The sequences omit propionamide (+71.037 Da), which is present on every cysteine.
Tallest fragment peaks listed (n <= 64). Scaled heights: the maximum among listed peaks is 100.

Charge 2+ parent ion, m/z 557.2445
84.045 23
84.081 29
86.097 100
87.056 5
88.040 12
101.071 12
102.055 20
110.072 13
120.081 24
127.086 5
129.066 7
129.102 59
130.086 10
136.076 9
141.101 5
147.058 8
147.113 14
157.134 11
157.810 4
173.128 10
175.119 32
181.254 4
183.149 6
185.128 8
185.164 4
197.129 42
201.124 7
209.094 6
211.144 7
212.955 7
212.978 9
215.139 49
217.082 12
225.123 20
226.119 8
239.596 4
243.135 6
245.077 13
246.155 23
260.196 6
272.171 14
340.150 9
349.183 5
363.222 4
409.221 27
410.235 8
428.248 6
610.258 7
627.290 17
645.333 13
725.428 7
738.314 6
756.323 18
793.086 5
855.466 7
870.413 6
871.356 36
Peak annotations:
y1+ +R: 175.119
y2+ +A: 246.155
y3+ +Y: 409.221
y4+ +W(+31.99): 627.290
y5+ +E: 756.323
y6+ +D: 871.356
b2+ +EL: 243.135
y4-NH3+: 610.258
y5-H2O+: 738.314
b2-H2O+: 225.123
b3-H2O+: 340.150
a1+: 102.055
a2+: 215.139
int. DE-CO: 217.082
int. DE: 245.077
immonium E-H2O: 84.045
immonium L/I: 86.097
immonium D: 88.040
immonium Y: 136.076
Best candidate: ELDEW(+31.99)YAR
Conf.: fairly confident
Mods: dioxidation on W5
Formula: C49H68N12O18
Calculated mass: 1112.4775 Da
Precursor mass error: -2.7 ppm
Matched intensity: 52%
Cleavages seen: 6 of 7
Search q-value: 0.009
Taxon: Bos taurus

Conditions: Organism: Bos taurus. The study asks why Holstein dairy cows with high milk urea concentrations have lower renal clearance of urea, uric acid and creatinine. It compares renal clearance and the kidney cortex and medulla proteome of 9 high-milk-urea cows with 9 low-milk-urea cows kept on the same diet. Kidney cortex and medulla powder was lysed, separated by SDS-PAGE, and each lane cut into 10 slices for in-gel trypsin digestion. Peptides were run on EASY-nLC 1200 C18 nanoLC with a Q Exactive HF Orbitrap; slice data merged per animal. Sample details: strain: German Holstein; material: kidney cortex and medulla; medium: total mixed ration, 15% crude protein. Peptides were generated by digestion with trypsin. Run on Q Exactive HF.